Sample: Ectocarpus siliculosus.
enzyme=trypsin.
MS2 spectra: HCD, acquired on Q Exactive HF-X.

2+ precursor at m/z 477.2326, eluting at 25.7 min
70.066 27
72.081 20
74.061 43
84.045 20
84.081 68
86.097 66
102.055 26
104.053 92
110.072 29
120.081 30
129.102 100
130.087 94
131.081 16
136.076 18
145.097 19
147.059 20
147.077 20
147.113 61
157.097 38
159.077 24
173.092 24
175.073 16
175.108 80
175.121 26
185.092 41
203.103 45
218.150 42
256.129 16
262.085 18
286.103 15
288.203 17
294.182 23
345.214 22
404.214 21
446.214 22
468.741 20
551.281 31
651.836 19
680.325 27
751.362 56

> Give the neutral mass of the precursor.
952.451 Da [(m/z − 1.00728) × 2].

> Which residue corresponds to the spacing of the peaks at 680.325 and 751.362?
A residue mass of 71.037, that of alanine (A), matches the observed gap of 71.037.

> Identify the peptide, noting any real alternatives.
1) TTAEFGEAK (prob. 99%)

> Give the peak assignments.
m/z 147.113: y1
m/z 218.150: y2
m/z 404.214: y4
m/z 551.281: y5
m/z 680.325: y6
m/z 751.362: y7
m/z 203.103: b2
m/z 129.102: y1-H2O
m/z 130.087: y1-NH3
m/z 185.092: b2-H2O
m/z 256.129: b3-H2O
m/z 74.061: a1
m/z 175.108: a2
m/z 145.097: TA-CO internal
m/z 173.092: TA internal
m/z 84.045: imm(E-H2O)
m/z 84.081: imm(K-NH3)
m/z 102.055: imm(E)
m/z 120.081: imm(F)